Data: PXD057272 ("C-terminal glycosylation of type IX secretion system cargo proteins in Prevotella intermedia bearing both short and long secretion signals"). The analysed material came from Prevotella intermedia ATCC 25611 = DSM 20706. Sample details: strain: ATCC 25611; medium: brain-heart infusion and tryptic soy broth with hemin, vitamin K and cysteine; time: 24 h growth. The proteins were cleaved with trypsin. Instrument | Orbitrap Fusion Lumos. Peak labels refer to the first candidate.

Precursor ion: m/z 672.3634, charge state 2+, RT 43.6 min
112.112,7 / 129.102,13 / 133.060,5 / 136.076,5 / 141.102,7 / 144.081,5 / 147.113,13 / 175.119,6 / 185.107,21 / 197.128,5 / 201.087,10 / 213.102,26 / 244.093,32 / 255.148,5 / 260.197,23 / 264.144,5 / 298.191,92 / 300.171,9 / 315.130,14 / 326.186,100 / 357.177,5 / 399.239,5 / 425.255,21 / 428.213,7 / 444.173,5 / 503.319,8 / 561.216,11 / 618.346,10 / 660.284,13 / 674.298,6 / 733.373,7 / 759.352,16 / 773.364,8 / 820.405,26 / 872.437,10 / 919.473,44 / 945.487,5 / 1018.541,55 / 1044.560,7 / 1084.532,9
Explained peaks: 147.113 y1, 260.197 y2, 503.319 y4, 618.346 y5, 733.373 y6, 820.405 y7, 919.473 y8, 1018.541 y9, 326.186 b2, 425.255 b3, 1084.532 b9, 129.102 y1-18, 112.112 a1, 298.191 a2
Putative IDs:
  (+26.02)-LWVVSDDKDIK - 0.75